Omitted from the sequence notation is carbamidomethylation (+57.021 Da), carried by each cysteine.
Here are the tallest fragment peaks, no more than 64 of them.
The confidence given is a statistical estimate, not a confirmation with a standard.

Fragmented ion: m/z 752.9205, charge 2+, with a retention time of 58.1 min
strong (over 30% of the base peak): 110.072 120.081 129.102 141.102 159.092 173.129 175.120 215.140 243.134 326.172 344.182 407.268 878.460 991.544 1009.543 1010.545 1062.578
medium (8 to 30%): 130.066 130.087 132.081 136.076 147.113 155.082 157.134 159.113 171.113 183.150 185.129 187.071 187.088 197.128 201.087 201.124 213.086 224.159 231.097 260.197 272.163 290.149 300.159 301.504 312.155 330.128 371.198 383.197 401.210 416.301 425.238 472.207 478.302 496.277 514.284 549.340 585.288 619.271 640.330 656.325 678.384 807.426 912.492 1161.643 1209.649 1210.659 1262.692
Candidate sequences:
1. IETVALAEEAAFLK (0.50)
2. IETVAIAEEAAFLK (0.50)
I/L variants: identical fragment masses.
Precursor neutral mass: 1503.826 Da
Peak annotations, taking the likeliest candidate: [(120.081, "Imm-F"), (129.102, "y1-H2O"), (130.087, "y1-NH3"), (147.113, "y1"), (157.134, "AL-CO internal"), (171.113, "VA internal"), (173.129, "TV-CO internal"), (185.129, "AL internal"), (201.087, "AE internal"), (201.124, "TV internal"), (213.086, "ET-H2O internal"), (215.140, "a2"), (231.097, "ET internal"), (243.134, "b2"), (260.197, "y2"), (272.163, "TVA internal"), (290.149, "AAF internal"), (326.172, "b3-H2O"), (330.128, "AEE internal"), (344.182, "b3"), (407.268, "y3"), (425.238, "b4-H2O"), (478.302, "y4"), (496.277, "y9^2"), (514.284, "b5"), (549.340, "y5"), (678.384, "y6"), (807.426, "y7"), (878.460, "y8"), (991.544, "y9"), (1062.578, "y10"), (1161.643, "y11"), (1262.692, "y12")]

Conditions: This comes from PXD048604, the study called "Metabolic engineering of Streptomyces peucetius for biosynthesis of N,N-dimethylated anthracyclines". Species sampled: Streptomyces peucetius subsp. caesius. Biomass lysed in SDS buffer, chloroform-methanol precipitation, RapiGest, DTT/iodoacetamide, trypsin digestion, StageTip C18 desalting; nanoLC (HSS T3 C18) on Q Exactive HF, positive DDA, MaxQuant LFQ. Proteins were digested with trypsin. Instrument = Q Exactive HF; fragmentation = HCD.